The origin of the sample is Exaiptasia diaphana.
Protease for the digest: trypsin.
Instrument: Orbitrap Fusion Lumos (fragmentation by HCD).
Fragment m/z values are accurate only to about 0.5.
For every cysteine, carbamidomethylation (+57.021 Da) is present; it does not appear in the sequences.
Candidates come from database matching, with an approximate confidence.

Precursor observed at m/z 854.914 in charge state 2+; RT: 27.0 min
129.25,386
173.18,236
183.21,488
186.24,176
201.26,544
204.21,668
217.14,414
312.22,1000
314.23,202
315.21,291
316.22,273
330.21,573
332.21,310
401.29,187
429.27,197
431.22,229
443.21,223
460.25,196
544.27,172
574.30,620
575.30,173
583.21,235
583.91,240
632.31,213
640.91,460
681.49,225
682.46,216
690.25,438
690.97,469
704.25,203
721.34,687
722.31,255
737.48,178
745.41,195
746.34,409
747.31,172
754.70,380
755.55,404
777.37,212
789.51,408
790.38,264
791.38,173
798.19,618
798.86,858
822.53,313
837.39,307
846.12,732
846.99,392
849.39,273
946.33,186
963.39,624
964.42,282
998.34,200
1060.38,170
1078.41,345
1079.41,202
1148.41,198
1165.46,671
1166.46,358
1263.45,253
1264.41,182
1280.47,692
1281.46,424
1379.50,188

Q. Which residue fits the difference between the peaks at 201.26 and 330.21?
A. Gap of 128.95 observed, consistent with residue mass 129.04 for glutamate (E).

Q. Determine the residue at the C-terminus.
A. Lysine, i.e. K.

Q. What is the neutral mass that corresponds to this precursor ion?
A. 1707.813 Da, found by subtracting 1.00728 from the m/z and multiplying the difference by 2.

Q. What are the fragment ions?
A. 204.21: y2; 332.21: y3; 460.25: y4; 574.30: y5; 721.34: y6; 849.39: y7; 963.39: y8; 1078.41: y9; 1165.46: y10; 583.21: y10(2+); 1280.47: y11; 640.91: y11(2+); 1379.50: y12; 690.25: y12(2+); 798.86: y14(2+); 201.26: b2; 330.21: b3; 429.27: b4; 544.27: b5; 746.34: b7; 129.25: y1-18; 186.24: y2-18; 314.23: y3-18; 315.21: y3-17; 443.21: y4-17; 704.25: y6-17; 681.49: y12-18(2+); 183.21: b2-18; 312.22: b3-18; 173.18: a2; 401.29: a4; 846.12: p-18(2+); 575.30: y5 13C; 722.31: y6 13C; 747.31: b7 13C; 964.42: y8 13C; 1079.41: y9 13C; 1166.46: y10 13C; 1281.46: y11 13C

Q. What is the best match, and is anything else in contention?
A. ISEVDSDNKFNQQGK 0.99

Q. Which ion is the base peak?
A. At m/z 312.22: b3-18, corresponding to the first 3 residues (ISE), charge 1+ after loss of water.

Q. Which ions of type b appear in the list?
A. b2, b3, b4, b5 and b7.

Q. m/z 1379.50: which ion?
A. m/z 1379.50 corresponds to y12, i.e. the last 12 residues (VDSDNKFNQQGK), charge 1+.